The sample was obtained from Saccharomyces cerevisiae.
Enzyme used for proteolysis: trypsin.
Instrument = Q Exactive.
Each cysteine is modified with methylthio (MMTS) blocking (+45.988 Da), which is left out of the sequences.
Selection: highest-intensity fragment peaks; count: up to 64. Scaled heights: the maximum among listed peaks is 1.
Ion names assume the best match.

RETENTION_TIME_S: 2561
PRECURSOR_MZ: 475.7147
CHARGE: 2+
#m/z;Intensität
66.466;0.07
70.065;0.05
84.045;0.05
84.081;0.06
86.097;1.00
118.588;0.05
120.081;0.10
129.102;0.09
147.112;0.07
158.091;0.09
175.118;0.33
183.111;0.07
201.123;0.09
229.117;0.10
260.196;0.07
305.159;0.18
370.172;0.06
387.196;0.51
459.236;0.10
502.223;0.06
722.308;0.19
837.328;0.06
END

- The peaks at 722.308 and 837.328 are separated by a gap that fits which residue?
  Gap of 115.020 observed, consistent with residue mass 115.027 for aspartate (D).

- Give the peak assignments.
  70.065 imm. P; 86.097 imm. L/I; 158.091 y1-NH3; 175.118 y1; 201.123 a2; 229.117 b2; 370.172 y3-NH3; 387.196 y3; 502.223 y4; 722.308 y6; 837.328 y7

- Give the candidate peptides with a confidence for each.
  LDGYDPDR (confident)

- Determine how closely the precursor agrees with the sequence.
  With a calculated m/z of 475.7143, the error comes to +0.8 ppm.

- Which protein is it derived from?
  Serine--tRNA ligase, cytoplasmic (SES1, P07284), residues 161 to 168.

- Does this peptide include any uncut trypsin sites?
  Count: 0.

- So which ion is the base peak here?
  The ion imm. L/I gives the peak at m/z 86.097; it corresponds to the immonium ion of leucine or isoleucine.